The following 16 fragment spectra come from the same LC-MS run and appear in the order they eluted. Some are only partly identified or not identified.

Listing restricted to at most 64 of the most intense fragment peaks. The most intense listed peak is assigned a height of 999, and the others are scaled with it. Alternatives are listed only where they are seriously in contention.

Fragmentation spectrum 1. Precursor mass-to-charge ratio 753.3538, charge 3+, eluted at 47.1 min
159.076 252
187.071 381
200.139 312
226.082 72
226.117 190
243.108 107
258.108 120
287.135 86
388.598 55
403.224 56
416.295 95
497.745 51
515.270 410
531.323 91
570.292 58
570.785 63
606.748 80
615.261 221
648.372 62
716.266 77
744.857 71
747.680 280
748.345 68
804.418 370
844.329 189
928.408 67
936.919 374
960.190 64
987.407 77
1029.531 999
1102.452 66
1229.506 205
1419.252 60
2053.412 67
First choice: DAAKPEC(+57.02)SQNQPQGTDDRLK, probability 0.90
Calculated mass: 2257.0393 Da
Error: +0.1 ppm
Bond coverage: 8 of 19
Termini: one end was not made by the enzyme
Fragment annotation:
m/z 1029.531: y9
m/z 515.270: y9²⁺
m/z 187.071: b2
m/z 936.919: y16²⁺
m/z 804.418: y7
m/z 200.139: y3-NH3²⁺
m/z 747.680: precursor-NH3³⁺
m/z 159.076: a2
m/z 615.261: b11²⁺
m/z 1229.506: b11
m/z 226.117: internal-QP
m/z 258.108: b3
m/z 243.108: internal-QN
m/z 416.295: y3
m/z 531.323: y4
m/z 287.135: internal-QGT
m/z 606.748: b11-NH3²⁺
m/z 987.407: b9
m/z 716.266: internal-PEC(+57.02)SQN
m/z 928.408: y16-NH3²⁺
m/z 570.785: y10-NH3²⁺
m/z 570.292: y10-H2O²⁺

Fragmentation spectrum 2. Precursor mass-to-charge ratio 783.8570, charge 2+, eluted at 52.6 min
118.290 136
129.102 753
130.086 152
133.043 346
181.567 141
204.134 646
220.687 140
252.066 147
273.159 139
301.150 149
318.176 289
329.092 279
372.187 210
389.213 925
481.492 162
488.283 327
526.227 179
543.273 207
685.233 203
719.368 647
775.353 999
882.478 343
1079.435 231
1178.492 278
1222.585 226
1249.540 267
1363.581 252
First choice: C(+57.02)Q(-17.03)GGNNAGHTVVANGK, probability 0.15; alternatively C(+57.02)QGGNN(-17.03)AGHTVVANGK, probability 0.10; alternatively C(+57.02)QGGN(-17.03)NAGHTVVANGK, probability 0.10; alternatively something else, probability 0.65
The fragments leave the site open.
Fragment annotation (top candidate):
m/z 775.353: precursor-NH3²⁺
m/z 389.213: y4
m/z 129.102: y1-H2O
m/z 204.134: y2
m/z 133.043: a1
m/z 882.478: y9
m/z 488.283: y5
m/z 318.176: y3
m/z 329.092: b3
m/z 1178.492: b12
m/z 1249.540: b13
m/z 1363.581: b14
m/z 1079.435: b11
m/z 372.187: y4-NH3
m/z 685.233: b7
m/z 130.086: y1-NH3
m/z 301.150: y3-NH3

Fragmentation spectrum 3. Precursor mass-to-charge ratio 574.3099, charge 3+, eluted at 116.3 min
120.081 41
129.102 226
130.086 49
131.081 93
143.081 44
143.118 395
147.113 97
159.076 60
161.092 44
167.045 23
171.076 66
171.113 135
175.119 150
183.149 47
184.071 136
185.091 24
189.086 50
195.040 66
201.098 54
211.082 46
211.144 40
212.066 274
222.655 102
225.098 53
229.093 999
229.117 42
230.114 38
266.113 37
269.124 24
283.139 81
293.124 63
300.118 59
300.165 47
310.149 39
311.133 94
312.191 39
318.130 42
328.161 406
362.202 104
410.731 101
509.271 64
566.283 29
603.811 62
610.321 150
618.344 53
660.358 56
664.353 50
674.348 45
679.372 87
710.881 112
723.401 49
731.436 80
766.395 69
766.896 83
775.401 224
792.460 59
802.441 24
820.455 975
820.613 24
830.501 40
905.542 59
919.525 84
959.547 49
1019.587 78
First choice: AVETLNEKEFDLRR at M+1, probability 0.75; alternatively something else, probability 0.25
Fragment annotation:
m/z 143.118: a2
m/z 775.401: y12²⁺
m/z 610.321: b6-H2O
m/z 175.119: y1
m/z 171.113: b2
m/z 710.881: y11²⁺
m/z 222.655: y3²⁺
m/z 766.896: y12-NH3²⁺
m/z 766.395: y12-H2O²⁺
m/z 603.811: y9²⁺
m/z 660.358: y10²⁺
m/z 120.081: imm F

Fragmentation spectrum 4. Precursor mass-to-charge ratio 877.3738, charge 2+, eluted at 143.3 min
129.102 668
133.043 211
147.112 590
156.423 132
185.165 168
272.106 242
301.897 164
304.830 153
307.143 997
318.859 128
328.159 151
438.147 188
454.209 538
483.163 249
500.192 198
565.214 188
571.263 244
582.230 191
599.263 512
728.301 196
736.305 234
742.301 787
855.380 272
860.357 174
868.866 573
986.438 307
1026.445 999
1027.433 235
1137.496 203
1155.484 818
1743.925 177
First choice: C(+39.99)KNNVEGNLC(+57.02)QFC(+57.02)K, probability 0.75; alternatively something else, probability 0.25
Fragment annotation:
m/z 1026.445: y8
m/z 307.143: y2
m/z 1155.484: y9
m/z 742.301: y5
m/z 129.102: y1-H2O
m/z 147.112: y1
m/z 868.866: precursor-NH3²⁺
m/z 454.209: y3
m/z 599.263: b5
m/z 855.380: y6
m/z 483.163: b4-NH3
m/z 571.263: a5
m/z 272.106: b2
m/z 133.043: imm C(cam)
m/z 1137.496: y9-H2O
m/z 500.192: b4
m/z 728.301: b6
m/z 582.230: b5-NH3
m/z 328.159: internal-NNV

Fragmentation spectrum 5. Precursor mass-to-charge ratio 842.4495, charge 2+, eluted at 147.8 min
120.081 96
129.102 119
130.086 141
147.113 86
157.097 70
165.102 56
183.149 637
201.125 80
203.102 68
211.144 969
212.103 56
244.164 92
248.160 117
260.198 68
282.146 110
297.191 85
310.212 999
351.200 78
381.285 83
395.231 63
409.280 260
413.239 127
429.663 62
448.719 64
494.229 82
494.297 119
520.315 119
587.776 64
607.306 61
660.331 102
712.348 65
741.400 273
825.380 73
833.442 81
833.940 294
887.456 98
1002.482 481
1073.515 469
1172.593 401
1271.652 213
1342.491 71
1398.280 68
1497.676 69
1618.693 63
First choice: TTPLVVAN(+0.98)NINQSSPK, probability 0.95; alternatively TTPLVVANN(+0.98)INQSSPK, probability 0.05
The fragments leave the site open.
Calculated mass: 1682.8839 Da
Error: +0.3 ppm
Bond coverage: 9 of 15
Fragment annotation (top candidate):
m/z 310.212: internal-PLV
m/z 211.144: internal-PL
m/z 183.149: internal-PL-CO
m/z 1002.482: y9
m/z 1073.515: y10
m/z 1172.593: y11
m/z 833.940: precursor-NH3²⁺
m/z 741.400: y14²⁺
m/z 409.280: internal-PLVV
m/z 1271.652: y12
m/z 130.086: y1-NH3
m/z 413.239: b4
m/z 494.297: b5-H2O
m/z 129.102: y1-H2O
m/z 282.146: b3-H2O
m/z 660.331: y6
m/z 887.456: y8
m/z 244.164: y2
m/z 147.113: y1
m/z 833.442: precursor-H2O²⁺
m/z 203.102: b2
m/z 395.231: b4-H2O

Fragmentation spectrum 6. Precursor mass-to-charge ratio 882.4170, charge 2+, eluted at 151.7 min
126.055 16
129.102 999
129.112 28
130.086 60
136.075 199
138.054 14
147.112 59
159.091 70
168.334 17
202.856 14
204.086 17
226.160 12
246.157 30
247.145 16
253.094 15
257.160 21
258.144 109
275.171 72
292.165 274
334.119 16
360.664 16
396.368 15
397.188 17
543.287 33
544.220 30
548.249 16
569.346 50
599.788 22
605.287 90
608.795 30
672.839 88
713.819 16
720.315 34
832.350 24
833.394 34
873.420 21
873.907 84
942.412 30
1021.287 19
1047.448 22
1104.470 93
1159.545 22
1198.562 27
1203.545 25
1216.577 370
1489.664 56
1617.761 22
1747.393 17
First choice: C(+39.99)IYKPGTQLDNSEQK, probability 0.70; alternatively something else, probability 0.30
Fragment annotation:
m/z 129.102: y1-H2O
m/z 1216.577: y11
m/z 292.165: internal-YK
m/z 136.075: imm Y
m/z 258.144: y2-NH3
m/z 605.287: y5
m/z 672.839: y12²⁺
m/z 873.907: precursor-NH3²⁺
m/z 275.171: y2
m/z 130.086: y1-NH3
m/z 147.112: y1
m/z 1489.664: b13
m/z 720.315: y6
m/z 833.394: y7
m/z 608.795: y11²⁺
m/z 1198.562: y11-H2O
m/z 1159.545: b10
m/z 599.788: y11-H2O²⁺
m/z 257.160: y2-H2O
m/z 873.420: precursor-H2O²⁺
m/z 548.249: b4

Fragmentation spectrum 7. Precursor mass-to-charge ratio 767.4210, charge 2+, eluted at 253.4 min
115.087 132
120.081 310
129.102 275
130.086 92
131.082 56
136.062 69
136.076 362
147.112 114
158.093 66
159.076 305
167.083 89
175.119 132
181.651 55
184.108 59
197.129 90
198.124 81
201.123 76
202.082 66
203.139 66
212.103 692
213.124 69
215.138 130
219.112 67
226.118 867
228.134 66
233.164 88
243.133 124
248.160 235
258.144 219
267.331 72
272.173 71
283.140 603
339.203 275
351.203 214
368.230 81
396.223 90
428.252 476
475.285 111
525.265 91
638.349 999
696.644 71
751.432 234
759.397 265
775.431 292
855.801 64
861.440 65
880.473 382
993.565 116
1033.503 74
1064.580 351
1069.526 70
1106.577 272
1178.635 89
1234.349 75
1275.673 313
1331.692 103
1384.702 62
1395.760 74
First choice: TGVPNALEIYNLTK at M+1, probability 0.99
Calculated mass: 1531.8246 Da
Bond coverage: 10 of 13
Fragment annotation:
m/z 638.349: y5
m/z 283.140: internal-PNA
m/z 880.473: y7
m/z 136.076: imm Y
m/z 159.076: b2
m/z 129.102: y1-H2O
m/z 248.160: y2
m/z 751.432: y6
m/z 258.144: b3
m/z 993.565: y8
m/z 147.112: y1
m/z 475.285: y4
m/z 130.086: y1-NH3
m/z 525.265: internal-PNALE
m/z 396.223: internal-PNAL
m/z 1178.635: y10
m/z 131.082: a2

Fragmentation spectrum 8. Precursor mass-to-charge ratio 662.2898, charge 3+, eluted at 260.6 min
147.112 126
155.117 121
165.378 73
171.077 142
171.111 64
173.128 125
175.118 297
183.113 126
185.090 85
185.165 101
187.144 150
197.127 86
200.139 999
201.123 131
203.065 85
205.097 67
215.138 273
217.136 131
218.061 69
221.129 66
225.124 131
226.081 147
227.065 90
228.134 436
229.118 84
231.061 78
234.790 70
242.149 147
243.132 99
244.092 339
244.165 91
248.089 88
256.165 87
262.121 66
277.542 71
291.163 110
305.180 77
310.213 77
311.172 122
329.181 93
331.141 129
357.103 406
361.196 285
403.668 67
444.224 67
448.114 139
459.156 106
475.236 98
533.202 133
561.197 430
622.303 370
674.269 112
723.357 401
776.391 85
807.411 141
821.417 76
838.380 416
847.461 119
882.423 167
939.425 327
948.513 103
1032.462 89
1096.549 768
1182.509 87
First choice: DDC(+57.02)GLIQDQTDTFNWR at M+1, probability 0.99
Calculated mass: 1982.8429 Da
Bond coverage: 12 of 15
Fragment annotation:
m/z 561.197: b5
m/z 838.380: y6
m/z 723.357: y5
m/z 622.303: y4
m/z 939.425: y7
m/z 175.118: y1
m/z 361.196: y2
m/z 448.114: b4
m/z 533.202: a5
m/z 331.141: internal-C(+57.02)GL
m/z 674.269: b6
m/z 475.236: y3
m/z 1182.509: y9
m/z 203.065: a2
m/z 231.061: b2
m/z 444.224: internal-C(+57.02)GLI

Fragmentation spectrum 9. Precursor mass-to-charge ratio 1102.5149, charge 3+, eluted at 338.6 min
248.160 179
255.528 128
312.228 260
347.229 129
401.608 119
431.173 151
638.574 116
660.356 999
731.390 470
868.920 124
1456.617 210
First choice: VVIMDLPNSHGAATAEEIGSNC(+57.02)C(+57.02)FAPTDVTK at M+1, probability 0.55; alternatively something else, probability 0.45
Fragment annotation:
m/z 660.356: y6
m/z 731.390: y7
m/z 312.228: b3
m/z 1456.617: y13
m/z 248.160: y2
m/z 431.173: internal-TAEE
m/z 347.229: y3

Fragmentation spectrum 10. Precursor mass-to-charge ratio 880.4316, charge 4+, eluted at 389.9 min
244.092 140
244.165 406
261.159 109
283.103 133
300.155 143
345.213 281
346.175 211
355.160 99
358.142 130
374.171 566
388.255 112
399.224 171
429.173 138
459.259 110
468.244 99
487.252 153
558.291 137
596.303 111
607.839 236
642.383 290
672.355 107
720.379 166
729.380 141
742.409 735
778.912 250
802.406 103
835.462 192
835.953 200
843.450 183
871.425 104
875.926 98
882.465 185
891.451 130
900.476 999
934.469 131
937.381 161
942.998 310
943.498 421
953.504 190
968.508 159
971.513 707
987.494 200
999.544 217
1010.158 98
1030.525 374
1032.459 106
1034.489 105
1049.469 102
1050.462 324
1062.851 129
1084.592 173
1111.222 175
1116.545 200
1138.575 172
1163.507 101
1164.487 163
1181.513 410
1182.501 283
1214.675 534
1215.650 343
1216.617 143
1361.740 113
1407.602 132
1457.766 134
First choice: NANEGEYQEKEN(+0.98)LLSQLAAAKVESEEPTVTPK at M+1, probability 0.60; alternatively NANEGEYQ(+0.98)EKENLLSQLAAAKVESEEPTVTPK at M+1, probability 0.15; alternatively NANEGEYQEKENLLSQLAAAKVESEEPTVTPK at M+2, probability 0.10; alternatively something else, probability 0.15
Either deamidation, or the instrument picked a heavier isotope.
Fragment annotation (top candidate):
m/z 900.476: y8
m/z 943.498: y18²⁺ iso1
m/z 244.165: y2
m/z 1030.525: y28³⁺
m/z 942.998: y18²⁺
m/z 642.383: y6
m/z 345.213: y3
m/z 778.912: y15²⁺
m/z 999.544: y19²⁺
m/z 987.494: y9
m/z 1116.545: y10
m/z 835.462: y16²⁺
m/z 882.465: y8-H2O
m/z 399.224: internal-PTVT
m/z 968.508: y26³⁺
m/z 429.173: b4
m/z 283.103: b3-NH3
m/z 672.355: y12²⁺
m/z 1163.507: b10
m/z 875.926: precursor-NH3⁴⁺

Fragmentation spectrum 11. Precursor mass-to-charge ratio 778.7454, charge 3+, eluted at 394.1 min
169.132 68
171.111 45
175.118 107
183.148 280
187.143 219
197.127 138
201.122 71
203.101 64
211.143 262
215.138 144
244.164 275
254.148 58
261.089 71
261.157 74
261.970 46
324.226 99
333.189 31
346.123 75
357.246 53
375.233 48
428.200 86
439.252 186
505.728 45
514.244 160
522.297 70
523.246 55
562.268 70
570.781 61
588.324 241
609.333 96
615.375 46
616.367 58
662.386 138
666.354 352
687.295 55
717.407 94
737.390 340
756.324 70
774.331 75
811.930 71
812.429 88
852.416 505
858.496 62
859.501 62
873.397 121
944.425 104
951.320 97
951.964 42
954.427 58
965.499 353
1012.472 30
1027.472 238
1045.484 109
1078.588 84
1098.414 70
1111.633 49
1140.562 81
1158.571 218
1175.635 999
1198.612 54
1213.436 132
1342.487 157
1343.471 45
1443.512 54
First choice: KNNNSESVATLPLLDAGSFTVR at M+1, probability 0.99
Calculated mass: 2332.2023 Da
Bond coverage: 15 of 21
Fragment annotation:
m/z 1175.635: y11
m/z 852.416: y8
m/z 965.499: y9
m/z 666.354: y6
m/z 737.390: y7
m/z 183.148: internal-LP-CO
m/z 211.143: internal-LP
m/z 588.324: y11²⁺
m/z 1027.472: b10-H2O
m/z 187.143: internal-TL-CO
m/z 1158.571: b11
m/z 439.252: internal-PLLD
m/z 514.244: b10-H2O²⁺
m/z 215.138: internal-TL
m/z 197.127: internal-TL-H2O
m/z 873.397: b8
m/z 1045.484: b10
m/z 175.118: y1
m/z 944.425: b9
m/z 324.226: internal-LPL
m/z 609.333: y5
m/z 428.200: b8-H2O²⁺
m/z 1078.588: y10
m/z 1140.562: b11-H2O
m/z 774.331: b7
m/z 201.122: internal-TV
m/z 756.324: b7-H2O
m/z 522.297: y4
m/z 570.781: b11-H2O²⁺
m/z 687.295: b6
m/z 523.246: b10²⁺
m/z 375.233: y3
m/z 171.111: internal-VA

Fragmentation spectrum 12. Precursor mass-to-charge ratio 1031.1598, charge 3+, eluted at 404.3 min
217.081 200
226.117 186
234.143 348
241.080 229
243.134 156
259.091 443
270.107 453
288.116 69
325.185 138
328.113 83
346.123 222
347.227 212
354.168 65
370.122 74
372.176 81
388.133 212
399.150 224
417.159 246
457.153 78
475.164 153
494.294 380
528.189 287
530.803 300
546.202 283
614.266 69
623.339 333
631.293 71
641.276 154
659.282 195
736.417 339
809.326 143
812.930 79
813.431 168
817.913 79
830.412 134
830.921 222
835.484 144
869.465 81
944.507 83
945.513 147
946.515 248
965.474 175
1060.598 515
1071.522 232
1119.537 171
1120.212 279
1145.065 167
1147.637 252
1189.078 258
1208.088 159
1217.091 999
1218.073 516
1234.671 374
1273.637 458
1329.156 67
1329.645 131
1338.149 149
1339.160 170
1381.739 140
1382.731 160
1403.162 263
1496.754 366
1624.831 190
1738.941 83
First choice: ASEEELGSFSSDDIKDFSSPQVIEFLSK, probability 0.75; alternatively something else, probability 0.25
Fragment annotation:
m/z 1217.091: y22²⁺
m/z 1060.598: y9
m/z 1273.637: y23²⁺
m/z 270.107: b3-H2O
m/z 259.091: internal-EE
m/z 494.294: y4
m/z 1234.671: y11
m/z 1496.754: y13
m/z 234.143: y2
m/z 736.417: y6
m/z 623.339: y5
m/z 530.803: y9²⁺
m/z 528.189: b5-H2O
m/z 546.202: b5
m/z 1147.637: y10
m/z 946.515: y8-NH3
m/z 417.159: b4
m/z 1071.522: y19²⁺
m/z 241.080: internal-EE-H2O
m/z 399.150: b4-H2O
m/z 346.123: internal-SEE
m/z 388.133: internal-EEE
m/z 347.227: y3
m/z 217.081: internal-SE
m/z 659.282: b6
m/z 1624.831: y14
m/z 226.117: internal-PQ
m/z 1145.065: y20²⁺
m/z 1382.731: y12 iso1
m/z 1208.088: y22-H2O²⁺
m/z 243.134: internal-EL
m/z 641.276: b6-H2O
m/z 475.164: internal-SEEE
m/z 1338.149: y24²⁺
m/z 835.484: y7
m/z 1381.739: y12
m/z 325.185: internal-PQV
m/z 1329.645: y24-NH3²⁺
m/z 328.113: internal-SEE-H2O
m/z 372.176: internal-EEL
m/z 869.465: y15²⁺
m/z 812.930: y14²⁺
m/z 370.122: internal-EEE-H2O
m/z 631.293: a6
m/z 288.116: b3
m/z 1329.156: y24-H2O²⁺

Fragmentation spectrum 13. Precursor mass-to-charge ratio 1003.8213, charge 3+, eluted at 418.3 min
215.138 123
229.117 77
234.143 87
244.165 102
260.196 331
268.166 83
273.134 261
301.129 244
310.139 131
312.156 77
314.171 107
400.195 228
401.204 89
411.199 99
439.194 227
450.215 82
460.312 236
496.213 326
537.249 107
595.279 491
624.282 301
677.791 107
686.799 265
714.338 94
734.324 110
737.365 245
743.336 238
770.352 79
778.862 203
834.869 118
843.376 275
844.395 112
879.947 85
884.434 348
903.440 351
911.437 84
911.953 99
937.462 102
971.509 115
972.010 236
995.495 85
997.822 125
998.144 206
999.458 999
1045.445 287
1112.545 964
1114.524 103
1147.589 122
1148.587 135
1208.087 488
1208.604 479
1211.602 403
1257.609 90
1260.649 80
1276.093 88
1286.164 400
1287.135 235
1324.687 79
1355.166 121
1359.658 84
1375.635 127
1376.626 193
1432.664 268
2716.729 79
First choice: GLHFMQEDSPTEIAELVIN(+0.98)FLSSESSK, probability 0.99
Calculated mass: 3008.4325 Da
Error: +3.2 ppm
Bond coverage: 16 of 26
Fragment annotation:
m/z 999.458: y9
m/z 1112.545: y10
m/z 1211.602: y11
m/z 884.434: y8
m/z 624.282: y6
m/z 1045.445: b9
m/z 843.376: b7
m/z 686.799: b12²⁺
m/z 737.365: y7
m/z 743.336: b13²⁺
m/z 998.144: precursor-NH3³⁺
m/z 778.862: b14²⁺
m/z 997.822: precursor-H2O³⁺
m/z 834.869: b15-NH3²⁺
m/z 734.324: b13-H2O²⁺
m/z 314.171: internal-EIA
m/z 677.791: b12-H2O²⁺
m/z 537.249: y5
m/z 714.338: b6
m/z 234.143: y2
m/z 450.215: y4
m/z 1324.687: y12
m/z 770.352: b14-NH3²⁺
m/z 229.117: internal-IN(+0.98)

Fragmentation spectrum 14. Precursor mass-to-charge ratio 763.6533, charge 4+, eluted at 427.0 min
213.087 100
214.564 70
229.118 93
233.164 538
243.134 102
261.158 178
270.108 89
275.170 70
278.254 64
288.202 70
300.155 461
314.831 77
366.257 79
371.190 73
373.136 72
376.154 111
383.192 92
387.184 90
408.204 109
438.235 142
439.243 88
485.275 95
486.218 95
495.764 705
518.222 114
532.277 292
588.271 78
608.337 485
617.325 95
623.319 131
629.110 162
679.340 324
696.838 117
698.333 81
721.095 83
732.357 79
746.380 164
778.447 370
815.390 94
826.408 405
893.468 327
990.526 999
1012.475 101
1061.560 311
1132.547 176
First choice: FIAGDEISIADLM(+15.99)AIGELIAPDGIGIYAGK at M+2, probability 0.90
Calculated mass: 3048.5729 Da
Bond coverage: 9 of 29
Fragment annotation:
m/z 990.526: y10
m/z 495.764: y10²⁺
m/z 233.164: a2
m/z 608.337: y6
m/z 300.155: internal-IAD
m/z 778.447: y8
m/z 893.468: y9
m/z 1061.560: y11
m/z 261.158: b2
m/z 1132.547: b11
m/z 438.235: y4
m/z 376.154: internal-DLM(+15.99)
m/z 243.134: internal-EI
m/z 213.087: internal-PD
m/z 815.390: b8-H2O
m/z 229.118: internal-DL
m/z 383.192: internal-PDGI
m/z 387.184: internal-SIAD
m/z 270.108: internal-PDG
m/z 371.190: internal-AIGE
m/z 373.136: internal-AGDE
m/z 275.170: y3

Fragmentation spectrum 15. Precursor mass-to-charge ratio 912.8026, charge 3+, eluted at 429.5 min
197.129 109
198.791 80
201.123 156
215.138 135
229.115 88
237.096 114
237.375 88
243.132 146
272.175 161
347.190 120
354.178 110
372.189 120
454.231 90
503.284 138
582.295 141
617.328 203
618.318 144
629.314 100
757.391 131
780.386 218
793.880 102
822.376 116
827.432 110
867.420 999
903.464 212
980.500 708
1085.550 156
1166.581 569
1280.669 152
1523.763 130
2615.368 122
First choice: SLNGVEVLGDTLEQLWISYNNIEK at M+2, probability 0.85; alternatively something else, probability 0.15
Calculated mass: 2733.3861 Da
Bond coverage: 9 of 23
Fragment annotation:
m/z 867.420: y7
m/z 980.500: y8
m/z 1166.581: y9
m/z 780.386: y6
m/z 617.328: y5
m/z 201.123: b2
m/z 1085.550: b11
m/z 243.132: internal-LE
m/z 582.295: b6-H2O
m/z 503.284: y4
m/z 215.138: internal-TL
m/z 372.189: b4
m/z 354.178: b4-H2O
m/z 197.129: internal-TL-H2O
m/z 454.231: b5-NH3

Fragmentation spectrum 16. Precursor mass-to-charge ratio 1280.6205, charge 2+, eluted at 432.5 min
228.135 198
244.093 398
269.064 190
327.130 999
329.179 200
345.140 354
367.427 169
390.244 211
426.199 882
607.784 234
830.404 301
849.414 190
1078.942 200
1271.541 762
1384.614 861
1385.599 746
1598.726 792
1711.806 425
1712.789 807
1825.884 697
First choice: DQTVQYILTLIDDMFEEDKSR at M+1, probability 0.90
Calculated mass: 2558.2210 Da
Bond coverage: 7 of 20
Fragment annotation:
m/z 327.130: b3-H2O
m/z 426.199: b4-H2O
m/z 1384.614: y11
m/z 1598.726: y13
m/z 1271.541: y10
m/z 1711.806: y14
m/z 244.093: b2
m/z 345.140: b3
m/z 830.404: b7-H2O
m/z 390.244: y3
m/z 329.179: internal-QTV
m/z 228.135: internal-VQ

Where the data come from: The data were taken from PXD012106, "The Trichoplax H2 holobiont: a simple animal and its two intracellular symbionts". Organism(s): Trichoplax sp. H2. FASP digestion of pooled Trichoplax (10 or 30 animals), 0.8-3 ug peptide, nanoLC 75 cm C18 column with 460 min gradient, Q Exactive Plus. The sample: material: whole animals. The peptides result from digestion with trypsin. Precursors were fragmented using HCD.